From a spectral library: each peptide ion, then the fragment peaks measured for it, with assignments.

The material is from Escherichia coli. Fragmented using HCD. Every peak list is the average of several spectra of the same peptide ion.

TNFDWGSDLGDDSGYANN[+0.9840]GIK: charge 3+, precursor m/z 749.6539
120.081	12	Imm-F
136.076	38	Imm-Y
147.113	18	y1
159.092	11	Imm-W
175.120	9	?
187.145	100	?
200.139	18	?
215.140	35	?
216.098	39	b2
231.061	10	int. DD
317.219	19	y3
344.183	13	?
432.247	18	y4
478.192	14	b4
546.292	19	y5
564.352	10	?
617.329	43	y6
664.271	11	b5
732.321	9	?
740.847	11	?
741.334	21	?
770.342	14	?
780.391	18	y7
805.497	13	?
837.412	29	y8
898.389	11	?
899.399	15	?
923.352	11	b8
924.452	14	y9
1011.484	14	?
1012.505	22	?
1082.525	11	?
1083.527	20	?
1153.559	11	?
1154.549	20	?
1170.614	11	?
1211.518	13	y12
1272.615	10	?
1282.615	12	?
1283.604	29	?
ID confidence: 0.98